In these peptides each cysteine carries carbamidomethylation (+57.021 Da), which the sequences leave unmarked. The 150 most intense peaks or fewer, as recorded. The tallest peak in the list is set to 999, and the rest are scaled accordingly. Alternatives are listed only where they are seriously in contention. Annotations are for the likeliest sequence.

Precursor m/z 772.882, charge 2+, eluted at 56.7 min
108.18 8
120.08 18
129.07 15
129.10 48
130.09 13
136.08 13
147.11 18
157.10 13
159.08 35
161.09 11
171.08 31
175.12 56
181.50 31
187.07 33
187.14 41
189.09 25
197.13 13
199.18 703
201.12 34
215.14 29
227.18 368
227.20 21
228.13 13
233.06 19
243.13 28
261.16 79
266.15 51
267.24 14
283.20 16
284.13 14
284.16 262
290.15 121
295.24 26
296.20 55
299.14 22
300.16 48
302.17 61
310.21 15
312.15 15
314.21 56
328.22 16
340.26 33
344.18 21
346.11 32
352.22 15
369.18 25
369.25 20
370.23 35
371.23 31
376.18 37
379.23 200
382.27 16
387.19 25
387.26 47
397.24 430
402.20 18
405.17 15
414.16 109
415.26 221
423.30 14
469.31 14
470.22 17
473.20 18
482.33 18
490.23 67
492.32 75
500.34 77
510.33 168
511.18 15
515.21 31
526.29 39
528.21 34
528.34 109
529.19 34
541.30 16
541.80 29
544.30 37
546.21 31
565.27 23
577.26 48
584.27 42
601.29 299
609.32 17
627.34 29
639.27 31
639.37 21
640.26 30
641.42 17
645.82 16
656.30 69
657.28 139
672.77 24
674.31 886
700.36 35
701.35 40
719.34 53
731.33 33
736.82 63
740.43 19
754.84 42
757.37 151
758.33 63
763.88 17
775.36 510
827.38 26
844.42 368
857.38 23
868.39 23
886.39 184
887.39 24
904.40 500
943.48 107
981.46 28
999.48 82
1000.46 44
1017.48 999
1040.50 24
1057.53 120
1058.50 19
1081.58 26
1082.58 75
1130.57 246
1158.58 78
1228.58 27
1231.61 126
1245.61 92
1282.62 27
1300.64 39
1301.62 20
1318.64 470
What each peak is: y1 (175.12), y2 (290.15), y3 (405.17), y5 (601.29), y6 (700.36), y8 (844.42), y9 (943.48), y10 (1057.53), y11 (1158.58), y12 (1245.61), b2 (187.07), b3 (300.16), b4 (387.19), b7 (701.35), y10-NH3 (1040.50), y12-NH3 (1228.58), b4-H2O (369.18), b5-H2O (470.22), b6-H2O (584.27), a2 (159.08), p-H2O^2 (763.88)
What it could be:
- DALSTNVSGVPVDDR (90%)
Elemental formula: C63H105N19O26 | Calculated mass: 1543.7478 Da | Cleavages seen: 11 of 14 | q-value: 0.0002 | Source protein: 4-(cytidine 5'-diphospho)-2-C-methyl-D-erythritol kinase (KIW84_055507, A0A9D4WX03) | Organism: Pisum sativum | Neutral mass: 1543.749 Da | Residues whose order the peaks leave open: D1-A2, S8-G9, P11-V12
Likely interfering peptide: IISTIIETPSNDNK/2 at m/z 772.91, with y1 (147.11), b2 (227.18), y2 (261.16), b3 (314.21), y3 (376.18), b4 (415.26), y4 (490.23), b5 (528.34), y5 (577.26), b6 (641.42), y6 (674.31), y7 (775.36), y8 (904.40), y9 (1017.48), y10 (1130.57), y11 (1231.61), y12 (1318.64)

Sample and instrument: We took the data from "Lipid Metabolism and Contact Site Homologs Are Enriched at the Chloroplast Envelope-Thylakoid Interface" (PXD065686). The sample material stems from Lathyrus oleraceus. Experimental condition: material: chloroplast membrane fraction; extract: sucrose gradient membrane fraction, in-gel tryptic digest. Cleavage enzyme: trypsin. Spectra were acquired on Orbitrap Eclipse.